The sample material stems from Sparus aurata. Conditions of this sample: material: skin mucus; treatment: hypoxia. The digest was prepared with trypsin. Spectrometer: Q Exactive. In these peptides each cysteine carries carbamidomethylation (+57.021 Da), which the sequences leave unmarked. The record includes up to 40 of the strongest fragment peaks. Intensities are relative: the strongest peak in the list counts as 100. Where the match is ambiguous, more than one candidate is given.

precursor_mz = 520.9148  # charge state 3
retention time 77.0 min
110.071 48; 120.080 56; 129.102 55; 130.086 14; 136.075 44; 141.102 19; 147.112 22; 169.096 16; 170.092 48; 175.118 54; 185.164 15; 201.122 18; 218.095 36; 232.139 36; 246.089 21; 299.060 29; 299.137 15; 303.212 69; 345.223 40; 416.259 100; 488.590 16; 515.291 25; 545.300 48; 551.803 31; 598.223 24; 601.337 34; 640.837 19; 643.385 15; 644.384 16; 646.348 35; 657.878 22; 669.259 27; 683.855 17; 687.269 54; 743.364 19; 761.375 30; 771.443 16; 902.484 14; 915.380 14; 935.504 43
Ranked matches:
#1 EDHSFALDTEALGR (prob. 99%)
Formula: C66H101N19O25
Theoretical neutral mass: 1559.7216 Da
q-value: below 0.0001
Observed mass: 1559.723 Da
Order not fixed by the main ion series: E1-A6
Peak assignments:
110.071 48 <imm(H)>; 120.080 56 <imm(F)>; 129.102 55 <unassigned>; 130.086 14 <unassigned>; 136.075 44 <unassigned>; 141.102 19 <unassigned>; 147.112 22 <unassigned>; 169.096 16 <unassigned>; 170.092 48 <unassigned>; 175.118 54 <y1>; 185.164 15 <unassigned>; 201.122 18 <unassigned>; 218.095 36 <unassigned>; 232.139 36 <y2>; 246.089 21 <unassigned>; 299.060 29 <unassigned>; 299.137 15 <unassigned>; 303.212 69 <unassigned>; 345.223 40 <y3>; 416.259 100 <y4>; 488.590 16 <unassigned>; 515.291 25 <unassigned>; 545.300 48 <y5>; 551.803 31 <unassigned>; 598.223 24 <b5-H2O>; 601.337 34 <unassigned>; 640.837 19 <unassigned>; 643.385 15 <unassigned>; 644.384 16 <unassigned>; 646.348 35 <y6>; 657.878 22 <unassigned>; 669.259 27 <b6-H2O>; 683.855 17 <unassigned>; 687.269 54 <b6>; 743.364 19 <y7-H2O>; 761.375 30 <y7>; 771.443 16 <unassigned>; 902.484 14 <unassigned>; 915.380 14 <b8>; 935.504 43 <unassigned>
Further peaks fit a co-eluting peptide: NMLVSLMQKPDKR, 3+, precursor 520.62. Ions: 246.089 b2 | 303.212 y2 | 515.291 y4 | 643.385 y5 | 771.443 y6 | 902.484 y7